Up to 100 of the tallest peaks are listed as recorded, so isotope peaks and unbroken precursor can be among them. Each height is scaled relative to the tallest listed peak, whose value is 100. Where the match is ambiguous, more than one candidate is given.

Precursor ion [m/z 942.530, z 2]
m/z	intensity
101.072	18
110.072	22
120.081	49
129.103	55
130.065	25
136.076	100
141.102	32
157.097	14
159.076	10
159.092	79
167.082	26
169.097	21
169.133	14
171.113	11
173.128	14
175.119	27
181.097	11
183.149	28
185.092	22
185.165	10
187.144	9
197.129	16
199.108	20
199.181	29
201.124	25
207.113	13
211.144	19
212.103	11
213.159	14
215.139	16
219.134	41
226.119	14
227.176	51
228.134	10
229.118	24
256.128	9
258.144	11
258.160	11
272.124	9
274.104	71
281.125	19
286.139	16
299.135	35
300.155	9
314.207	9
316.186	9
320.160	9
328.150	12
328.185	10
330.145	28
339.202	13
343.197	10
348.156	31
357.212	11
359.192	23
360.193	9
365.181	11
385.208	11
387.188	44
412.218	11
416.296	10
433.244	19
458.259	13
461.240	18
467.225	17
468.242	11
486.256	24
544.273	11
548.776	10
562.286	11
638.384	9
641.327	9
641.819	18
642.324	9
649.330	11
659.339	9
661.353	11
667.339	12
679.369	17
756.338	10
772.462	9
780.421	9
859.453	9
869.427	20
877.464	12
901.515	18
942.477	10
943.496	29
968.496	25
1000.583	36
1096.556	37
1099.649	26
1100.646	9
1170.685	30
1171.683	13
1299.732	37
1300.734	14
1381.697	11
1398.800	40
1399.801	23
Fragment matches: y1 = 175.119, y3 = 416.296, y6 = 772.462, y7 = 901.515, y8 = 1000.583, y9 = 1099.649, y10 = 1170.685, y11 = 1299.732, y12 = 1398.800, b2 = 159.076, b3 = 274.104, b4 = 387.188, b5 = 486.256, b5-H2O = 468.242, a4 = 359.192, a5 = 458.259, int. ADL = 300.155, int. DLV = 328.185, a4 isotope = 360.193, y9 isotope = 1100.646, y10 isotope = 1171.683, y11 isotope = 1300.734, y12 isotope = 1399.801
Candidate peptides:
#1 SADLVVEAVVENLELKR 99%
Molecular formula: C82H142N22O28; Monoisotopic mass: 1883.0364 Da; Intensity explained: 26%

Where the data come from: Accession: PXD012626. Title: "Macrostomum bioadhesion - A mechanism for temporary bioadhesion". Material from Macrostomum lignano was analysed. Sample conditions: strain: DV1. Protease for the digest: trypsin. The peptide ions were fragmented by HCD; the mass spectrometer was Q Exactive.